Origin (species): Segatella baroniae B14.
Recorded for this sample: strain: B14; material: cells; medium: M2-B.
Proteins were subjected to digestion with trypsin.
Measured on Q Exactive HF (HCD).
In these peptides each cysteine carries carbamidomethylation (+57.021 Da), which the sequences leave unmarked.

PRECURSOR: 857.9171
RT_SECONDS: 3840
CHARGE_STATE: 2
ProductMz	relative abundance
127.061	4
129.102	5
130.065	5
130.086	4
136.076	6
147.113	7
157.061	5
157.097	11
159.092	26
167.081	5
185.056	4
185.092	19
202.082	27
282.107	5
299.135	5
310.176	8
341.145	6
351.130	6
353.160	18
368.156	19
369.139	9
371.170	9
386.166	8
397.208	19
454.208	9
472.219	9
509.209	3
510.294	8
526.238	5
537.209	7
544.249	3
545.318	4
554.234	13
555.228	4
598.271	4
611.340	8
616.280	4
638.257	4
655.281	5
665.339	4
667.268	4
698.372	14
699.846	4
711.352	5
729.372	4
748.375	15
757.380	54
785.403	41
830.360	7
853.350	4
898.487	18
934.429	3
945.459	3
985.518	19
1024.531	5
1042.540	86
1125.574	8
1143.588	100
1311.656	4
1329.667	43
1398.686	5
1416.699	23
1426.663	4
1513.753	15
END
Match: SNPSWTGSISSTLSYK
How sure: high, 99%
Alternative assignments: none in contention
Calculated mass: 1713.8210 Da | Error: -0.8 ppm | Intensity explained: 87% | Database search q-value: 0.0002 | Protein: Outer membrane protein (PBR_0732, D8DT53) | Location: 899-914 | Residues the ladder does not order: S1-N2
Marked peaks: {"y1": 147.113, "y2": 310.176, "y3": 397.208, "y4": 510.294, "y5": 611.340, "y6": 698.372, "y7": 785.403, "y8": 898.487, "y9": 985.518, "y10": 1042.540, "y11": 1143.588, "y12": 1329.667, "y12(2+)": 665.339, "y13": 1416.699, "y14": 1513.753, "y14(2+)": 757.380, "b2": 202.082, "b3": 299.135, "b4": 386.166, "y1-H2O": 129.102, "y1-NH3": 130.086, "y10-H2O": 1024.531, "y11-H2O": 1125.574, "y12-H2O": 1311.656, "y13-H2O": 1398.686, "y13-H2O(2+)": 699.846, "y14-H2O(2+)": 748.375, "b2-NH3": 185.056, "b3-NH3": 282.107, "b4-H2O": 368.156, "b4-NH3": 369.139, "b5-H2O": 554.234, "b6-H2O": 655.281, "int(PS-CO)": 157.097, "int(PS-H2O)": 167.081, "int(PS)": 185.092, "int(PSW-H2O)": 353.160, "int(PSW)": 371.170, "int(PSWT)": 472.219, "imm. Y": 136.076, "imm. W": 159.092}